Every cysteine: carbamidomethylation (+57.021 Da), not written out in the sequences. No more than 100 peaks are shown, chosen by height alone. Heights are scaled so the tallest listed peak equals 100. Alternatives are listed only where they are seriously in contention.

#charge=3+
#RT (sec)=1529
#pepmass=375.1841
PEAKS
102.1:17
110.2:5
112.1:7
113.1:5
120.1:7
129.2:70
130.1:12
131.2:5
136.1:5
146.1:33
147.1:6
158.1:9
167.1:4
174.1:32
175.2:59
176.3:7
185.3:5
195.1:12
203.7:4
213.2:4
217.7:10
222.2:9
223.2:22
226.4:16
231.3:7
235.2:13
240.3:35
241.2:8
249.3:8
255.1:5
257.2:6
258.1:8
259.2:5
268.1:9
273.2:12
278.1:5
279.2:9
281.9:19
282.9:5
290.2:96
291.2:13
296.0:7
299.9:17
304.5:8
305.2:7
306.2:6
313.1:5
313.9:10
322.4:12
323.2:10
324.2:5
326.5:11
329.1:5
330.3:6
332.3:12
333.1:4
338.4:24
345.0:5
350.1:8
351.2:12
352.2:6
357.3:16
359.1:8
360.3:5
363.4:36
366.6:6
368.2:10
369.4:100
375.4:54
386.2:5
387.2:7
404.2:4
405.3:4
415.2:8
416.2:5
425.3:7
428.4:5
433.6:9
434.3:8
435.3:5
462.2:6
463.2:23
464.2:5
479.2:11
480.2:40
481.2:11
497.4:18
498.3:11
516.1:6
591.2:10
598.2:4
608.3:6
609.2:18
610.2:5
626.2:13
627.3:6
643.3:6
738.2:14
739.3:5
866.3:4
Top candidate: EKKEEW[Trp->Kynurenin]DR
Chance of being right: 0.90
Other possibilities: -
Error: -0.1 ppm | Explained intensity: 27% | Bonds covered: 6 of 7 | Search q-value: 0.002 | Protein: FACT complex subunit SSRP1 (Ssrp1, Q08943) | Species: Mus musculus | Order not fixed by the main ion series: E1-K2
Fragment assignments: 102.1 = a1 | 158.1 = y1-NH3 | 175.2 = y1 | 290.2 = y2 | 305.2 = y4++ | 368.2 = b3-H2O | 386.2 = b3 | 433.6 = y6++ | 462.2 = y3-H2O | 463.2 = y3-NH3 | 464.2 = y3-NH3 M+1 | 480.2 = y3 | 481.2 = y3 M+1 | 591.2 = y4-H2O | 609.2 = y4 | 610.2 = y4 M+1 | 626.2 = b5-H2O | 738.2 = y5 | 739.3 = y5 M+1 | 866.3 = y6

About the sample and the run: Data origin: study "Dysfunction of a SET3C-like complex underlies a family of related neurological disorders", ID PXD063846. The sample was prepared from Mus musculus. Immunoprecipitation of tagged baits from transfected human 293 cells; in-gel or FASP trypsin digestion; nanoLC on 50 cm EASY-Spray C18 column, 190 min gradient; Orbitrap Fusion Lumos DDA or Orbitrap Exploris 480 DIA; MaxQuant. Enzyme used for proteolysis: trypsin. Ion dissociation was performed by HCD. Expect fragment mass errors of up to 0.5 m/z.